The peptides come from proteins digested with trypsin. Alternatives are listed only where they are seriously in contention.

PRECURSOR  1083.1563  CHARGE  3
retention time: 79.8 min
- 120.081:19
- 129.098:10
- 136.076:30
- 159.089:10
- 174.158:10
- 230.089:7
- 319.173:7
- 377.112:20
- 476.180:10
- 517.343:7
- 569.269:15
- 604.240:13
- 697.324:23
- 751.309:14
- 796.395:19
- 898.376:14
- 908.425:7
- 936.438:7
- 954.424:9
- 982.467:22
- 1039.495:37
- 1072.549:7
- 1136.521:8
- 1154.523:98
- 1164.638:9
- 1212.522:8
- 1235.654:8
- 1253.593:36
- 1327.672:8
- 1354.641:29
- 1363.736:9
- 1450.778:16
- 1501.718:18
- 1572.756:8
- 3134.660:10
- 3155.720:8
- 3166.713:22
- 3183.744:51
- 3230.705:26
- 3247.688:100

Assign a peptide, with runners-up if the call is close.
* NDM[Oxidation]VQYFGEQINGYAFTVN[Deamidated]GWVQSYGSR 98%

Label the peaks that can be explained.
{"319.173": "y3", "569.269": "y5", "697.324": "y6", "796.395": "y7", "982.467": "y8", "1039.495": "y9", "1154.523": "y10", "1253.593": "y11", "1354.641": "y12", "1501.718": "y13", "1572.756": "y14", "377.112": "b3", "476.180": "b4", "604.240": "b5", "1136.521": "y10-H2O", "120.081": "imm(F)", "136.076": "imm(Y)", "159.089": "imm(W)"}

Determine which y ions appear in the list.
y3, y5, y6, y7, y8, y9, y10, y11, y12, y13 and y14.